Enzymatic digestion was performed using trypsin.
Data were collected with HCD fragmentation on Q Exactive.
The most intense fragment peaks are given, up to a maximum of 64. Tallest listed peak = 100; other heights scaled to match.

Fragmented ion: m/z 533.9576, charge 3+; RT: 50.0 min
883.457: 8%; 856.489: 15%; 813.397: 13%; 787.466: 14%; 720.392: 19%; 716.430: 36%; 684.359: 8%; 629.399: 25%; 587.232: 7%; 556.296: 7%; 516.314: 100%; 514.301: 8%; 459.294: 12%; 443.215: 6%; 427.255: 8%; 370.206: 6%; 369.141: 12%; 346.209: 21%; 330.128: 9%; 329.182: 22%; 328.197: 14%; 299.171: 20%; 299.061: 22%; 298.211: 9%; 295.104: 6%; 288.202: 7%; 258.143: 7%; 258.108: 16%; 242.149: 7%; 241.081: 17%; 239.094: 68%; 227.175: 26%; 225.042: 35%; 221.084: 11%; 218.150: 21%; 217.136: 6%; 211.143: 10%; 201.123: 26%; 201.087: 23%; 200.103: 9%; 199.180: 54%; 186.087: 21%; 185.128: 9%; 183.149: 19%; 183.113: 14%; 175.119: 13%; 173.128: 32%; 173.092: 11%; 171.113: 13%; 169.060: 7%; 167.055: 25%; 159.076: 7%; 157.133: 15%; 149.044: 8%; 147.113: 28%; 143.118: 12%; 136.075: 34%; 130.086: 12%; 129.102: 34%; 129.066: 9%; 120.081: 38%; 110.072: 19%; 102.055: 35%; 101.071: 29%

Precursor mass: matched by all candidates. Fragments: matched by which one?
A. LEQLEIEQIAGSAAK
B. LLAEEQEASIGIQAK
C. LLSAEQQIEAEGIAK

The answer is LLAEEQEASIGIQAK, option B.

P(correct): 0.99
Explained peaks: [(147.113, "y1+"), (218.150, "y2+"), (346.209, "y3+"), (459.294, "y4+"), (516.314, "y5+"), (629.399, "y6+"), (716.430, "y7+"), (787.466, "y8+"), (227.175, "b2+"), (298.211, "b3+"), (427.255, "b4+"), (556.296, "b5+"), (684.359, "b6+"), (813.397, "b7+"), (129.102, "y1-H2O+"), (130.086, "y1-NH3+"), (201.123, "y2-NH3+"), (328.197, "y3-H2O+"), (329.182, "y3-NH3+"), (199.180, "a2+"), (258.143, "int(SIG)"), (299.171, "int(GIQ)"), (330.128, "int(AEE)"), (370.206, "int(GIQA)"), (443.215, "int(LAEE)"), (101.071, "immonium Q"), (102.055, "immonium E")]